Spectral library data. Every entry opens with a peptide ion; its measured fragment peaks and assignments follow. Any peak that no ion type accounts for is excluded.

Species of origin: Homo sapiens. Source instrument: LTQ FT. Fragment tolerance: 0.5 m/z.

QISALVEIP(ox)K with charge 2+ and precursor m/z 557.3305
260.0 10 y2+
311.3 21 b3-H2O+
382.3 10 b4-H2O+
400.1 68 b4+
495.4 11 b5-H2O+
496.4 18 b5-NH3+
502.4 37 y4+
513.1 30 b5+
548.5 93 parent-H2O++
601.5 37 y5+
612.4 25 b6+
714.6 100 y6+
715.7 51 y6+ 13C
785.5 92 y7+
836.5 18 b8-H2O+
Est. probability: 0.99

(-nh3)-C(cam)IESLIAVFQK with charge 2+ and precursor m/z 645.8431
422.3 72 y3+
521.2 48 y4+
568.2 25 b5-H2O+
586.4 21 b5+
592.4 63 y5+
636.9 21 parent-H2O++
699.3 57 b6+
705.6 20 y6+
770.3 55 b7+
771.3 7 b7+ 13C
869.3 100 b8+
1016.3 27 b9+
Est. probability: 0.99

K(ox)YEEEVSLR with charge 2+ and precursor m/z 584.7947
375.3 6 y3+
474.3 9 y4+
548.5 11 b4-H2O+
549.2 8 b4-NH3+
566.5 48 b4+
567.4 17 b4+ 13C
575.5 100 parent-H2O++
603.4 8 y5+
732.5 12 y6+
861.4 26 y7+
862.4 4 y7+ 13C
Est. probability: 0.98